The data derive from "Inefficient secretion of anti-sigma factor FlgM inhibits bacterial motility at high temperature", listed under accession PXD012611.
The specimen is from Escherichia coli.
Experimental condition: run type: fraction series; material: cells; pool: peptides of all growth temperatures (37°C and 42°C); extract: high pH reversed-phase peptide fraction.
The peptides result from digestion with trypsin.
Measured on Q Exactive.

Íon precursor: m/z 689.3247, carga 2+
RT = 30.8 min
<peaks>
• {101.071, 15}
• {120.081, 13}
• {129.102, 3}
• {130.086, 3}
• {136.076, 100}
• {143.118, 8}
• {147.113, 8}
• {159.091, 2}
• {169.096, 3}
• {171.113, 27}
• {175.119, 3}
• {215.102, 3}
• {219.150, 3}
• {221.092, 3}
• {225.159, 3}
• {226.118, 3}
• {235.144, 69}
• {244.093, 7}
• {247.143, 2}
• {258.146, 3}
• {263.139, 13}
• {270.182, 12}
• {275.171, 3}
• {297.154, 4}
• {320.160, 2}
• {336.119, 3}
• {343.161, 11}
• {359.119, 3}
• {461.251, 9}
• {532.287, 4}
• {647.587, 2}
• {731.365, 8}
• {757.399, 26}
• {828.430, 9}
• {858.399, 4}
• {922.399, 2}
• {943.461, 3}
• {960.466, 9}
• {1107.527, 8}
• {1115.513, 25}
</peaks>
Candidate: VYGDDAPQAWQK
Probability: 99%
Formula: C62H88N16O20
Theoretical neutral mass: 1376.6361 Da
Error: -0.9 ppm
Share of listed intensity explained: 71%
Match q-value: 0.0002
Taxon: Escherichia coli
Measured neutral mass: 1376.635 Da
Residues whose order the peaks leave open: V1-Y2, P7-Q8
Assignments: 147.113 is y1 | 275.171 is y2 | 461.251 is y3 | 532.287 is y4 | 757.399 is y6 | 828.430 is y7 | 943.461 is y8 | 1115.513 is y10 | 263.139 is b2 | 320.160 is b3 | 129.102 is y1-H2O | 130.086 is y1-NH3 | 258.146 is y2-NH3 | 235.144 is a2 | 169.096 is int AP | 221.092 is int YG | 226.118 is int PQ | 297.154 is int APQ | 336.119 is int YGD | 359.119 is int GDDA | 101.071 is immonium Q | 136.076 is immonium Y | 159.091 is immonium W